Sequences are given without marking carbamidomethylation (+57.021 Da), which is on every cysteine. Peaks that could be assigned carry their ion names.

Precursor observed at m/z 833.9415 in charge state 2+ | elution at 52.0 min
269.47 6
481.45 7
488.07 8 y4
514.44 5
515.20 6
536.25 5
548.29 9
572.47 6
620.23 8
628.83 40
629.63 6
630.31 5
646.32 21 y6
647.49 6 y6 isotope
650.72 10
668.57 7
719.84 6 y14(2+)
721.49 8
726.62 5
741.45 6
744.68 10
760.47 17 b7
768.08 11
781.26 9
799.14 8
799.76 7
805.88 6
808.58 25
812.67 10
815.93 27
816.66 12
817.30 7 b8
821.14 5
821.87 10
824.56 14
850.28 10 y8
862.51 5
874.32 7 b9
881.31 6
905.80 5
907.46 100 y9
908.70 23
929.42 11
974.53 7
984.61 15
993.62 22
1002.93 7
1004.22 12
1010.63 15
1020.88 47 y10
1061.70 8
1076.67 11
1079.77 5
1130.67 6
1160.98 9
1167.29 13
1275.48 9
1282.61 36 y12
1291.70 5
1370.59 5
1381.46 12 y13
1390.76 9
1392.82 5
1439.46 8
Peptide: EVGVDFIGGFSALVEK (99%)
Mods: none
Molecular formula: C77H119N17O24
Calculated monoisotopic mass: 1665.8614 Da
Mass error: +4.2 ppm
Backbone bonds with an ion: 9 of 15
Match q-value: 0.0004
Protein: UPF0210 protein C8U37_111108 (C8U37_111108, A0A2T5IJL5)
Organism: Trichococcus patagoniensis
Neutral mass: 1665.868 Da

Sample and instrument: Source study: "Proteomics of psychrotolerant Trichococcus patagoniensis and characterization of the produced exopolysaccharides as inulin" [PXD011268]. Organism(s): Trichococcus patagoniensis. The study examines cold adaptation in the psychrotolerant bacterium Trichococcus patagoniensis, which grows best at 30 °C but can grow below 0 °C and produces exopolysaccharide in the cold. Proteomes of cells grown at 0 °C and 30 °C were compared in quadruplicate cultures. Each sample was split into 4 gel slices, and the exopolysaccharide was characterised. Proteins were subjected to digestion with trypsin. Data were collected with CID fragmentation on LTQ Orbitrap. Low-resolution MS/MS; allow 0.5 m/z on fragment masses.